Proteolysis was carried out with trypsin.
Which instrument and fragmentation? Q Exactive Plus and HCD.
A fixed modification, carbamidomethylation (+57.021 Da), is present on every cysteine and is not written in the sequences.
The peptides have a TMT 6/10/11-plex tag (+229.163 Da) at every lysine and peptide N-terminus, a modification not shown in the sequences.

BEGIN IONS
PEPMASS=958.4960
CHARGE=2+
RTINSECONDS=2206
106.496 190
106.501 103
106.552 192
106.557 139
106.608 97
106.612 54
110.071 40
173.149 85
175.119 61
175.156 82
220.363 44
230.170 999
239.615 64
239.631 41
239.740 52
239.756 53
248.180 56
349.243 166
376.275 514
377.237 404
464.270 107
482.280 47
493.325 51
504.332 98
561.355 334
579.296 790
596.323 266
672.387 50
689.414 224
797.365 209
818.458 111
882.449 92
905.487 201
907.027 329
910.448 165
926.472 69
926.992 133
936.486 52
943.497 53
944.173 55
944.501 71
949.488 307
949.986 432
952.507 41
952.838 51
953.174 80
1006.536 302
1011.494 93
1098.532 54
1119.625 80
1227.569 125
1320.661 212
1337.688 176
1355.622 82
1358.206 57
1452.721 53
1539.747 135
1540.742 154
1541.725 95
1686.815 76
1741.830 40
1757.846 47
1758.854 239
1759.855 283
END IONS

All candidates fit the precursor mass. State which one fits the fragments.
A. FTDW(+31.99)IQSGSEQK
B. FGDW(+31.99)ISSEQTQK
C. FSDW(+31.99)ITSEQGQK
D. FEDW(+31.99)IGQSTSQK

C, FSDW(+31.99)ITSEQGQK. Matched b and y ions: 5 for A, 5 for B, 20 for C and 5 for D.

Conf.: fairly confident, 90%
Labelled peaks: tag ion = 230.170 | a1 = 349.243 | y1 = 376.275 | b1 = 377.237 | b2 = 464.270 | y2 = 504.332 | y3 = 561.355 | b3 = 579.296 | y4-NH3 = 672.387 | y4 = 689.414 | b4 = 797.365 | y5 = 818.458 | a5 = 882.449 | y6 = 905.487 | b5 = 910.448 | parent-H2O++ = 949.488 | parent-NH3++ = 949.986 | y7 = 1006.536 | b6 = 1011.494 | b7 = 1098.532 | y8 = 1119.625 | b8 = 1227.569 | y9-NH3 = 1320.661 | y9 = 1337.688 | b9 = 1355.622 | y10 = 1452.721 | y11 = 1539.747 | y11 M+1 = 1540.742